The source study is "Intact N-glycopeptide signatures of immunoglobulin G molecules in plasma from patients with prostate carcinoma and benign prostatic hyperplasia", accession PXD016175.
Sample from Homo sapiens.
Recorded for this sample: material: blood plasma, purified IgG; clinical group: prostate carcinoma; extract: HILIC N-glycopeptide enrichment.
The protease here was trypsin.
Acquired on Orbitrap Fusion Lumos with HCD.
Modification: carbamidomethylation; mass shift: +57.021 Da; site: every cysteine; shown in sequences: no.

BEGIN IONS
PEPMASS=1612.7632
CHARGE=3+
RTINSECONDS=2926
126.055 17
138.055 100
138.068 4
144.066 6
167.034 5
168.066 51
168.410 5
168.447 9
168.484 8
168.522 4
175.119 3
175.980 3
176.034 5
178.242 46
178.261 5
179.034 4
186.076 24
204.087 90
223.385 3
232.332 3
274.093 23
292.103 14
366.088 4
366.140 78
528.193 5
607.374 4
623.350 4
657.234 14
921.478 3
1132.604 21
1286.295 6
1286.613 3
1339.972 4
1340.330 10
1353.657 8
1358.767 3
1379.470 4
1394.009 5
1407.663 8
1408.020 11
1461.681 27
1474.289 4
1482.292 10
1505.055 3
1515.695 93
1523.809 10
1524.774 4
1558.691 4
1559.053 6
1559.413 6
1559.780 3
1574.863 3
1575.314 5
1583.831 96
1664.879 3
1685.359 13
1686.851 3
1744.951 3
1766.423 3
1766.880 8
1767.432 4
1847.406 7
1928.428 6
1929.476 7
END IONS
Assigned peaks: [(138.055, "HexNAc fragment"), (144.066, "HexNAc fragment"), (168.066, "HexNAc-2H2O"), (175.119, "y1"), (186.076, "HexNAc-H2O"), (204.087, "HexNAc"), (274.093, "NeuAc-H2O"), (292.103, "NeuAc"), (366.140, "HexHexNAc"), (528.193, "Hex2HexNAc"), (623.350, "b11 2+"), (657.234, "HexHexNAcNeuAc"), (921.478, "y8"), (1132.604, "b10"), (1358.767, "b12"), (1482.292, "Y0 2+"), (1583.831, "Y1 2+"), (1685.359, "Y2 2+"), (1744.951, "b16"), (1847.406, "Y4 2+")]
Leading candidate: LSLHRPALEDLLLGSEAN[Glycan:HexNAc3Hex6NeuAc1]LTCTLTGLR
Probability correct: 0.90
Mods: an N-glycan of composition HexNAc3Hex6NeuAc1 on N18
Chemical formula: C199H335N41O94S
Theoretical neutral mass: 4835.2415 Da
Error: +5.4 ppm
Precursor neutral mass: 4835.268 Da